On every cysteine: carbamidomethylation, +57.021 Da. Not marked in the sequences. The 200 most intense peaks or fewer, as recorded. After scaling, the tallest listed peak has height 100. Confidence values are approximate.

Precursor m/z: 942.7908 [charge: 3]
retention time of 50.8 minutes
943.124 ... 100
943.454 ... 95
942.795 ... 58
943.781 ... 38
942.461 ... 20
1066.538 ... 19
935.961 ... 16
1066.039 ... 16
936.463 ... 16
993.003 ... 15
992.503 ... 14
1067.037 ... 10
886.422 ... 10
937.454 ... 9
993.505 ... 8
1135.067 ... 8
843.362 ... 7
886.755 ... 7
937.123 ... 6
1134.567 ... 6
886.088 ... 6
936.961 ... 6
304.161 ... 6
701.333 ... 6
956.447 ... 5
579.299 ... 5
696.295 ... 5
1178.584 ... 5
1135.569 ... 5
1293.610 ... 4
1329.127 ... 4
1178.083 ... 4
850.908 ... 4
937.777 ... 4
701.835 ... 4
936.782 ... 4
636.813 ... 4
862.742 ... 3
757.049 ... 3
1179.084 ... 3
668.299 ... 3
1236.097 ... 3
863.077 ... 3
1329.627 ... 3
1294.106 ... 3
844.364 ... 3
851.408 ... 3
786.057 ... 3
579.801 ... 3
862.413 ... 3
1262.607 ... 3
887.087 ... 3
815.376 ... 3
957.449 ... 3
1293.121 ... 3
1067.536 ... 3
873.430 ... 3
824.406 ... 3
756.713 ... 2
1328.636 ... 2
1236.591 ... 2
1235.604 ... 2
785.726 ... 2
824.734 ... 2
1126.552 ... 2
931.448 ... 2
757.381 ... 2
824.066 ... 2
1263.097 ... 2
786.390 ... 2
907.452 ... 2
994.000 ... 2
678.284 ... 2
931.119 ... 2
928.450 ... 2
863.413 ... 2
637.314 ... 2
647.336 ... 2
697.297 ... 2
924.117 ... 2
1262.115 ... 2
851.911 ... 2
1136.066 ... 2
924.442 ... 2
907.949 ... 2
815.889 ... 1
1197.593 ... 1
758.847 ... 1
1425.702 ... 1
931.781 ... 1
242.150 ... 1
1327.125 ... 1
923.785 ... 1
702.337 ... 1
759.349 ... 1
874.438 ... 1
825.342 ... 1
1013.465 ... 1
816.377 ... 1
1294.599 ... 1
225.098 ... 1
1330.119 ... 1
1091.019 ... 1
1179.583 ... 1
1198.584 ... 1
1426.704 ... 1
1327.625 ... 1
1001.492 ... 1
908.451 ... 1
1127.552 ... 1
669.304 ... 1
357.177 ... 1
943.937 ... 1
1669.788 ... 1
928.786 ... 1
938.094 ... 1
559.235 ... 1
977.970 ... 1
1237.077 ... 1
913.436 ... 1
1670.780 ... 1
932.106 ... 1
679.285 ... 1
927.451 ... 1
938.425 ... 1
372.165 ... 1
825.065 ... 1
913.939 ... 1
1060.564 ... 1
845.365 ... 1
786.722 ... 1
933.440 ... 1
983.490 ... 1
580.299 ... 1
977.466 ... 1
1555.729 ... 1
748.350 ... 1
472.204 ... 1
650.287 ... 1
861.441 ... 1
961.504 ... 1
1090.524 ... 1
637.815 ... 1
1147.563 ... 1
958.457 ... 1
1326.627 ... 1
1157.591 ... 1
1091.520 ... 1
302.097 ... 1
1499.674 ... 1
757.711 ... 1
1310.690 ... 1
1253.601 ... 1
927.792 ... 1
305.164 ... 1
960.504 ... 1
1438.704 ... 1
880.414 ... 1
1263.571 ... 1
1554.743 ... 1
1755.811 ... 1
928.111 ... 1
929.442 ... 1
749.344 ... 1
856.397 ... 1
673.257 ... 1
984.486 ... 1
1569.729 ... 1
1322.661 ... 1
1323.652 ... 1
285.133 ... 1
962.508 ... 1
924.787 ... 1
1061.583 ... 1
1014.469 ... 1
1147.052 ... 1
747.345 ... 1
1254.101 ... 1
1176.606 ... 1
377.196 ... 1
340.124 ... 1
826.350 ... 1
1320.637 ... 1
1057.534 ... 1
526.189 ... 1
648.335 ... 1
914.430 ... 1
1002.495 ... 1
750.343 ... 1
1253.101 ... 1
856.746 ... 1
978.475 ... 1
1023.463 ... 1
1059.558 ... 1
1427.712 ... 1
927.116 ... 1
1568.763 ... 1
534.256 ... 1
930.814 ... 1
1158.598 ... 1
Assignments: 304.16 -> y2 +ER, 534.26 -> y4 +TE, 647.34 -> y5 +L, 873.43 -> y7 +PE, 1001.49 -> y8 +Q, 1157.59 -> y9 +R, 579.30 -> y9++, 636.81 -> y10++ +D, 701.33 -> y11++ +E, 758.85 -> y12++ +D, 850.91 -> y14++ +AI, 907.45 -> y15++ +L, 935.96 -> y16++ +G, 992.50 -> y17++ +I, 1066.04 -> y18++ +F, 1134.57 -> y19++ +H, 1178.08 -> y20++ +S, 1235.60 -> y21++ +D, 1293.12 -> y22++ +D, 862.41 -> y22+++, 1328.64 -> y23++ +A, 886.09 -> y23+++, 923.79 -> y24+++ +L, 242.15 -> b3 +GLA, 357.18 -> b4 +D, 472.20 -> b5 +D, 559.24 -> b6 +S, 696.30 -> b7 +H, 843.36 -> b8 +F, 956.45 -> b9 +I, 1013.47 -> b10 +G, 1126.55 -> b11 +L, 1197.59 -> b12 +A, 1425.70 -> b14 +ID, 1554.74 -> b15 +E, 913.44 -> b17++ +DR, 977.47 -> b18++ +Q, 1090.52 -> b20++ +PE, 1147.05 -> b21++ +L, 1262.12 -> b23++ +TE, 1326.63 -> b24++ +E, 856.40 -> y7-NH3, 1499.67 -> y12-NH3, 678.28 -> b7-H2O, 1253.10 -> b23-H2O++, 668.30 -> a7, 815.38 -> a8, 928.45 -> a9, 936.78 -> precursor-H2O+++, 942.80 -> precursor+++, 225.10 -> int. SH, 285.13 -> int. HF, 302.10 -> int. ADD, 340.12 -> int. DSH, 372.17 -> int. SHF, 305.16 -> y2 iso1, 579.80 -> y9++ iso1, 580.30 -> y9++ iso2, 637.31 -> y10++ iso1, 637.82 -> y10++ iso2, 648.34 -> y5 iso1, 669.30 -> a7 iso1, 679.29 -> b7-H2O iso1, 697.30 -> b7 iso1, 701.84 -> y11++ iso1, 702.34 -> y11++ iso2, 759.35 -> y12++ iso1, 816.38 -> a8 iso1, 844.36 -> b8 iso1, 845.37 -> b8 iso2, 851.41 -> y14++ iso1, 851.91 -> y14++ iso2, 862.74 -> y22+++ iso1, 863.08 -> y22+++ iso2, 863.41 -> y22+++ iso3, 874.44 -> y7 iso1, 886.42 -> y23+++ iso1, 886.76 -> y23+++ iso2, 887.09 -> y23+++ iso3, 907.95 -> y15++ iso1, 908.45 -> y15++ iso2, 913.94 -> b17++ iso1, 914.43 -> b17++ iso2, 924.12 -> y24+++ iso1, 924.44 -> y24+++ iso2, 924.79 -> y24+++ iso3, 929.44 -> a9 iso1, 936.46 -> y16++ iso1, 936.96 -> y16++ iso2, 937.12 -> precursor-H2O+++ iso1, 937.45 -> precursor-H2O+++ iso2, 937.78 -> precursor-H2O+++ iso3, 943.12 -> precursor+++ iso1, 943.45 -> precursor+++ iso2, 943.78 -> precursor+++ iso3, 957.45 -> b9 iso1, 958.46 -> b9 iso2, 977.97 -> b18++ iso1, 978.48 -> b18++ iso2, 993.00 -> y17++ iso1, 993.51 -> y17++ iso2, 994.00 -> y17++ iso3, 1002.50 -> y8 iso1, 1014.47 -> b10 iso1, 1066.54 -> y18++ iso1, 1067.04 -> y18++ iso2, 1067.54 -> y18++ iso3, 1091.02 -> b20++ iso1, 1091.52 -> b20++ iso2, 1127.55 -> b11 iso1, 1135.07 -> y19++ iso1, 1135.57 -> y19++ iso2, 1136.07 -> y19++ iso3, 1147.56 -> b21++ iso1, 1158.60 -> y9 iso1, 1178.58 -> y20++ iso1, 1179.08 -> y20++ iso2, 1179.58 -> y20++ iso3, 1198.58 -> b12 iso1, 1236.10 -> y21++ iso1, 1236.59 -> y21++ iso2, 1237.08 -> y21++ iso3, 1253.60 -> b23-H2O++ iso1, 1254.10 -> b23-H2O++ iso2, 1262.61 -> b23++ iso1, 1263.10 -> b23++ iso2, 1293.61 -> y22++ iso1, 1294.11 -> y22++ iso2, 1294.60 -> y22++ iso3, 1327.13 -> b24++ iso1, 1327.63 -> b24++ iso2, 1329.13 -> y23++ iso1, 1329.63 -> y23++ iso2, 1330.12 -> y23++ iso3, 1426.70 -> b14 iso1, 1427.71 -> b14 iso2, 1555.73 -> b15 iso1
Proposed sequence: GLADDSHFIGLAIDEDRQPELTEER
Posterior probability: 0.99
PTMs: none
Formula: C120H188N34O45
Bonds covered: 22 of 24
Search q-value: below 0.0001
Source protein: Flavodoxin (fldA, A0A6L9JK12)
Location: 132-156
Organism: Photorhabdus laumondii
Measured neutral mass: 2825.351 Da
Residues the ladder does not order: P19-E20, T22-E23

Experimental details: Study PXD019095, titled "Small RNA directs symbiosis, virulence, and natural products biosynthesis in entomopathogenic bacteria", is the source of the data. Sample from Photorhabdus laumondii. Proteins were cut into peptides with trypsin. The experiment used Q Exactive as its mass spectrometer.